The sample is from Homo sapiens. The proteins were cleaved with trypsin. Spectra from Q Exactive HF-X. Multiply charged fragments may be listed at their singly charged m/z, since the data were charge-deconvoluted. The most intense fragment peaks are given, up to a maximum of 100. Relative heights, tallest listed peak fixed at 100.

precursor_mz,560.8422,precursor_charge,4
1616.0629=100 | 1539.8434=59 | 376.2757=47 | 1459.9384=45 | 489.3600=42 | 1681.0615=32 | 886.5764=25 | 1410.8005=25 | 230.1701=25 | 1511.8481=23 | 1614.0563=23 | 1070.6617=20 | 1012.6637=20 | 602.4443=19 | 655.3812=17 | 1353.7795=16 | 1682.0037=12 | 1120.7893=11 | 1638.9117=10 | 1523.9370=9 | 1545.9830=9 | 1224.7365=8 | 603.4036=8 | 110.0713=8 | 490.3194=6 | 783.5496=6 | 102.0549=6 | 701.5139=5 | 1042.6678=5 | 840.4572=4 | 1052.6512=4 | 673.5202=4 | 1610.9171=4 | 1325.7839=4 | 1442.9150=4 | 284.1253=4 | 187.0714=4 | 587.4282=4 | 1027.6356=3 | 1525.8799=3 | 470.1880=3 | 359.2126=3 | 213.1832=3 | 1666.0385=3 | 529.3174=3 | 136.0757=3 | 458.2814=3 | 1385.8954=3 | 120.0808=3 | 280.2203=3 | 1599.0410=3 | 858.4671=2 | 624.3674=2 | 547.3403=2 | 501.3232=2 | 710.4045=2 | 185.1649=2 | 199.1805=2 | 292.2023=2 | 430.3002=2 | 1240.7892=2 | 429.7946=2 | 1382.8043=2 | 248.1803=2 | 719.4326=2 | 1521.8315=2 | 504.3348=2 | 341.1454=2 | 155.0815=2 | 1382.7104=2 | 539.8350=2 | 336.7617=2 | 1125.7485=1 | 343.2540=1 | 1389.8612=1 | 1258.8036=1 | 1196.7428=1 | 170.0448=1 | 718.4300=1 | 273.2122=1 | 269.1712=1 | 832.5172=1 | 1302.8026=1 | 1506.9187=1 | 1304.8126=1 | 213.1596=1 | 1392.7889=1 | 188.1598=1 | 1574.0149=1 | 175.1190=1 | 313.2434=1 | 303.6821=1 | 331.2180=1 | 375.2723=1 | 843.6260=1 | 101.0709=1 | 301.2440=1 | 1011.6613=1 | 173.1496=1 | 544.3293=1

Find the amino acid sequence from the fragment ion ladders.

From precursor m/z 560.8422 and charge 4+, the neutral mass comes to 2239.340 Da.

y ions read from the C-terminal end; the starting point is water plus a proton (19.018):
y1 376.2757: +357.2579 = K(+229.16)
y2 489.3600: +113.0843 = L/I
y3 602.4443: +113.0843 = L/I
y4 701.5139: +99.0696 = V
MH+ exceeds the last y ion by 1538.83, corresponding to a stretch of undetermined residues

Reading the b ions from the N-terminus, with a proton (1.007) as the start:
b1 359.2126: +358.2053 = E with the terminal +229.16
b2 458.2814: +99.0688 = V
b3 529.3174: +71.0360 = A
b4 886.5764: +357.2590 = K(+229.16)
b6 1070.6617: +184.0853 = a gap that may be P + S (this step gives no order)
b8 1224.7365: +154.0748 = a gap that may be G + P (this step gives no order)
b9 1353.7795: +129.0430 = E
b10 1410.8005: +57.0210 = G
b11 1539.8434: +129.0429 = E
b12 1638.9117: +99.0683 = V
Between the last b ion and the whole peptide (MH+ - H2O): 583.42 = a stretch of undetermined residues

The steps fix (+229.16)-EVAK(+229.16){184.0853}{154.0748}EGEVLLK(+229.16), where a mass stands for residues that they leave open. Leu and Ile weigh the same, so both are written L.

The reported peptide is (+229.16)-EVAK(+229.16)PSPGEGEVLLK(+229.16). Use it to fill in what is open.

- PS: calculated 184.085, observed 184.0853
- PG: calculated 154.074, observed 154.0748
Calculated mass 2239.340 Da; observed 2239.340 Da.

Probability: 99%
Marked peaks: 1539.8434 is b11, 376.2757 is y1, 489.3600 is y2, 886.5764 is b4, 1410.8005 is b10, 230.1701 is cleaved tag, 1511.8481 is a11, 1070.6617 is b6, 602.4443 is y3, 1353.7795 is b9, 1638.9117 is b12, 1224.7365 is b8, 102.0549 is immonium E, 701.5139 is y4, 1042.6678 is a6, 1052.6512 is b6-H2O, 1610.9171 is a12, 1325.7839 is a9, 284.1253 is int. PGE, 470.1880 is int. PGEGE, 359.2126 is b1, 529.3174 is b3, 458.2814 is b2, 501.3232 is a3, 1382.8043 is a10, 1521.8315 is b11-H2O, 341.1454 is int. PGEG, 1196.7428 is a8, 1392.7889 is b10-H2O, 331.2180 is a1